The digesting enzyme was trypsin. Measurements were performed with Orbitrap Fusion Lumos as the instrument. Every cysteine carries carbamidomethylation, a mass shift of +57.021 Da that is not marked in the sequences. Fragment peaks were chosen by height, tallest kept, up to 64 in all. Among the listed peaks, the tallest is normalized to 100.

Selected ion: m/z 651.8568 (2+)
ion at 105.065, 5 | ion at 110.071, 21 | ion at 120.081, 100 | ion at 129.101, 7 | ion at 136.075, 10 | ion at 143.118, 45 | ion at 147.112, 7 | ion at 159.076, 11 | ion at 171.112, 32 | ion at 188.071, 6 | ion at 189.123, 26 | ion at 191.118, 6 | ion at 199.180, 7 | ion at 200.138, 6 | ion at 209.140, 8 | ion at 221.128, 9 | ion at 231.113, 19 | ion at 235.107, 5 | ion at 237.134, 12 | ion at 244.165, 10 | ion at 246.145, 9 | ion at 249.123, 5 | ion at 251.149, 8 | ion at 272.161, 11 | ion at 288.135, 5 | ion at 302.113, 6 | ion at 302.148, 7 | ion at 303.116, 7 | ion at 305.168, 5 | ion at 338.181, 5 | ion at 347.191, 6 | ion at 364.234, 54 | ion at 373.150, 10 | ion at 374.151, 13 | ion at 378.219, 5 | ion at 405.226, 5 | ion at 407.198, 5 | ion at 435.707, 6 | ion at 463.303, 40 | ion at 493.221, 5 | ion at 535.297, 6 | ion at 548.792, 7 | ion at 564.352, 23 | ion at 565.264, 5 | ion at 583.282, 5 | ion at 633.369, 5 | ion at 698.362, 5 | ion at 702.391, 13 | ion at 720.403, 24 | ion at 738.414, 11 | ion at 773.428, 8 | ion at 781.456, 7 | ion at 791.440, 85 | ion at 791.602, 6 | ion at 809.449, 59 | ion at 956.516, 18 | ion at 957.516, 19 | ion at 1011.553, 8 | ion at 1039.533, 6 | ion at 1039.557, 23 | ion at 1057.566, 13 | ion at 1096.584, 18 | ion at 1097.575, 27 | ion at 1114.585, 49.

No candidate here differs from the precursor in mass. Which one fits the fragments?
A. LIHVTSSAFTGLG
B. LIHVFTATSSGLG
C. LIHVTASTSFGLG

Select A (LIHVTSSAFTGLG). The matched b and y ions number 12 for A, 6 for B and 7 for C.

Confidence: confident
Peak labels: {"110.07": "imm H", "120.08": "imm F", "159.08": "int SA", "171.11": "y2-H2O", "189.12": "y2", "199.18": "a2", "209.14": "int HV-CO", "221.13": "int FT-CO", "231.11": "int FT-H2O", "237.13": "int HV", "246.15": "y3", "249.12": "int FT", "251.15": "int IH", "272.16": "int TGL", "338.18": "int HVT", "347.19": "y4", "364.23": "b3", "405.23": "b8^2+", "463.30": "b4", "548.79": "b11-H2O^2+", "564.35": "b5", "633.37": "b6-H2O", "720.40": "b7-H2O", "738.41": "b7", "781.46": "a8", "791.44": "b8-H2O", "809.45": "b8", "956.52": "b9", "957.52": "b9 isotope", "1039.56": "b10-H2O", "1057.57": "b10", "1096.58": "b11-H2O", "1114.59": "b11"}